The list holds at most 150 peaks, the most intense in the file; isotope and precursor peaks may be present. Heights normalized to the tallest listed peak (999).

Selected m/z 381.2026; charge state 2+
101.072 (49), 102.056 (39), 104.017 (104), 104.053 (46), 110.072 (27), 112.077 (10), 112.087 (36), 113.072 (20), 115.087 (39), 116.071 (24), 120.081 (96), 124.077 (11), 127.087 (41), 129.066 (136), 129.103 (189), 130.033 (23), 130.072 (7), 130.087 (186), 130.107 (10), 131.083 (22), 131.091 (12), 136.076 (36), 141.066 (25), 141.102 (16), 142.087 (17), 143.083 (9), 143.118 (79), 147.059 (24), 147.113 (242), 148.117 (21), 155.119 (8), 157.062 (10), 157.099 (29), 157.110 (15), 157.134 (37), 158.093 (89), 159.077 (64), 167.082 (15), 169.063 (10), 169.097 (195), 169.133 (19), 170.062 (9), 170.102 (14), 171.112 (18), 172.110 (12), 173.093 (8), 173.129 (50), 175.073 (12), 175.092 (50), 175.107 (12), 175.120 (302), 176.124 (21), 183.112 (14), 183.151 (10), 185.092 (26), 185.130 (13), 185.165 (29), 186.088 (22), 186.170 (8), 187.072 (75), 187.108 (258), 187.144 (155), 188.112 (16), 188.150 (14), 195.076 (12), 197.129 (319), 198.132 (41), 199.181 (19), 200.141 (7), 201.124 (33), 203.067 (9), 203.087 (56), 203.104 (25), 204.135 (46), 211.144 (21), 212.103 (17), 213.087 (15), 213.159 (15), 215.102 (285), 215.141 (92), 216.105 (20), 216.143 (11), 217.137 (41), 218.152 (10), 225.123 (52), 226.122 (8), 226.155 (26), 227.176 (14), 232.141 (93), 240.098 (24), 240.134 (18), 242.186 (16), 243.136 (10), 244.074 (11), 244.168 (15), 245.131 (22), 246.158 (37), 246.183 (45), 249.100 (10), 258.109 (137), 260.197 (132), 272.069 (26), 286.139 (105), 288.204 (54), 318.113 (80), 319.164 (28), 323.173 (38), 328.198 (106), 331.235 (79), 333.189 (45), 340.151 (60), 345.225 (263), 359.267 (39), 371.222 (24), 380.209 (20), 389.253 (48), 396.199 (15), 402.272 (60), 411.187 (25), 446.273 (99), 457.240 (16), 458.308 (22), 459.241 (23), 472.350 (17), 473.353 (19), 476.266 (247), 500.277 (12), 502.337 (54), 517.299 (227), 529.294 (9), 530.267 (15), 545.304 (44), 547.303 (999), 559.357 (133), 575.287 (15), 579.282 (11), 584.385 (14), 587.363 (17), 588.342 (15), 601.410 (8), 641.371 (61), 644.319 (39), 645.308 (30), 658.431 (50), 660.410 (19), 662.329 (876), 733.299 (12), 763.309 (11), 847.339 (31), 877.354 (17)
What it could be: {"VDAMLGR": 0.99}
Modified residues: none | Error: +0.6 ppm | Precursor neutral mass: 760.391 Da | Order not shown by the fragments: none
Assignments: immonium M at 104.053 | immonium R-NH3 at 112.087 | int. LG-CO at 143.118 | y1-H2O at 157.110 | y1-NH3 at 158.093 | int. DA-CO at 159.077 | int. LG at 171.112 | int. AM-CO at 175.092 | y1 at 175.120 | y1 M+1 at 176.124 | int. DA at 187.072 | a2 at 187.108 | a2 M+1 at 188.112 | int. AM at 203.087 | b2 at 215.102 | b2 M+1 at 216.105 | int. ML-CO at 217.137 | y2 at 232.141 | int. ML at 245.131 | b3 at 286.139 | int. DAM at 318.113 | y3-NH3 at 328.198 | y3 at 345.225 | y4-NH3 at 459.241 | y4 at 476.266 | b5 at 530.267 | y5 at 547.303 | y6-H2O at 644.319 | y6-NH3 at 645.308 | y6 at 662.329

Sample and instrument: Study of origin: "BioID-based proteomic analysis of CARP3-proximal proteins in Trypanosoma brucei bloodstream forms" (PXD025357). Species of origin: Trypanosoma brucei. The protease here was trypsin. Measured on Q Exactive. Fragments with a clear isotope pattern were recalculated as singly charged ions.